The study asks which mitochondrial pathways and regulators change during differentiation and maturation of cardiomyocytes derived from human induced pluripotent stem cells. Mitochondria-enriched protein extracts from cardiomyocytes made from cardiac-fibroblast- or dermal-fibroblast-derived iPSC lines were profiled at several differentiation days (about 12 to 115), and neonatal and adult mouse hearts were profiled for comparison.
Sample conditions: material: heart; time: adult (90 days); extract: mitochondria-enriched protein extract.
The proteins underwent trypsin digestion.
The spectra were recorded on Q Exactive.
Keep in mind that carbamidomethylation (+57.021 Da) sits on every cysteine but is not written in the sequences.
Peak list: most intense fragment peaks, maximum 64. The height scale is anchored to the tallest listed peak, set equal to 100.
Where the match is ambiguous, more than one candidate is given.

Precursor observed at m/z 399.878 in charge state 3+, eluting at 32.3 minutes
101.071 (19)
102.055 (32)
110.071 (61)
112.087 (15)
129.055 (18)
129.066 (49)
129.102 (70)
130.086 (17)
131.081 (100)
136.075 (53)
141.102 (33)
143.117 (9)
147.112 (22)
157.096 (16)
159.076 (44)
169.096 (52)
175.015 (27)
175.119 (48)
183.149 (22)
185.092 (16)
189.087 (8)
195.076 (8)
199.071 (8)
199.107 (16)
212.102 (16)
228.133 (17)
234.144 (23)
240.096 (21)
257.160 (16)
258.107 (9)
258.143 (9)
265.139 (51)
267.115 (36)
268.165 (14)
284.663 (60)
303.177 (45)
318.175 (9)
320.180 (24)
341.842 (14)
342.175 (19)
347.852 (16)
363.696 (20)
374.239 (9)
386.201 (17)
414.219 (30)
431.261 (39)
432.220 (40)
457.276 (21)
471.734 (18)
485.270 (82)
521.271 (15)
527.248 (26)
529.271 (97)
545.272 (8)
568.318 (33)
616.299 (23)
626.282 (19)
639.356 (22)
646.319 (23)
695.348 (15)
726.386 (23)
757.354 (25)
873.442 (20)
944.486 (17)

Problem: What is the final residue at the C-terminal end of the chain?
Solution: R (arginine).

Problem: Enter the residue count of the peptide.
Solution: The peptide has 12 residues.

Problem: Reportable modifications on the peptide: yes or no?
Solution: No, there is none to report.

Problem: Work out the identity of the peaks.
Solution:
  175.119 y1 +R
  303.177 y3 +AG
  432.220 y4 +E
  529.271 y5 +P
  265.139 y5²⁺
  616.299 y6 +S
  257.160 b3 +KAG
  386.201 b4 +E
  485.270 b5 +V
  695.348 y7-H2O
  185.092 b4-NH3²⁺
  457.276 a5
  240.096 int. AGE-H2O
  258.107 int. AGE
  102.055 immonium E
  112.087 immonium R-NH3

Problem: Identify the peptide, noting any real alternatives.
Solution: KAGEVPSPEAGR (firm)